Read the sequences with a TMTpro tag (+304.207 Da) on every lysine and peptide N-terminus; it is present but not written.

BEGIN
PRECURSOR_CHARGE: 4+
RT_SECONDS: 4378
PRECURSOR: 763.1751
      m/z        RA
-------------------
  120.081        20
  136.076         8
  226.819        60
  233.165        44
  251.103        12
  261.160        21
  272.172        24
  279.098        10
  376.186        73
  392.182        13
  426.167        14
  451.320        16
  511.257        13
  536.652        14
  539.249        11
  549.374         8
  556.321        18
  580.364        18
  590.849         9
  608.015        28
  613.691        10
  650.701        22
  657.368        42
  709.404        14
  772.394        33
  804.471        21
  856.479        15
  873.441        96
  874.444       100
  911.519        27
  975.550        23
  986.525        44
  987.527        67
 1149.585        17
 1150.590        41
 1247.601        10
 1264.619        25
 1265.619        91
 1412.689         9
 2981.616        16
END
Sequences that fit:
#1 KRGDDVTVQVDQIMFEEK	99%
Monoisotopic mass: 3048.6736 Da | Precursor error: -0.7 ppm | Bonds covered: 8 of 17 | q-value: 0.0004 | Protein: 30S ribosomal protein S1 (B9G79_12765, A0A1Z3NA98) | Residues: 341-358 | Measured neutral mass: 3048.671 Da
Interpreted peaks:
  120.081 imm(F)
  451.320 y1
  536.652 b9^3
  580.364 y2
  590.849 b5^2
  608.015 b11^3
  650.701 b12^3
  709.404 y3
  804.471 b9^2
  856.479 y4
  911.519 b11^2
  975.550 b12^2

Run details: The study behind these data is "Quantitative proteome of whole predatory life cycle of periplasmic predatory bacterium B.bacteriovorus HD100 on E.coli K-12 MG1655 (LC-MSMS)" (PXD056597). Sample from Bdellovibrio bacteriovorus HD100. Sample conditions: strain: HD100 and K-12 MG1655; material: cell pellet; genotype: wild type; medium: Ca/HEPES buffer. The proteins were cleaved with trypsin. Mass spectrometer: Orbitrap Fusion Lumos.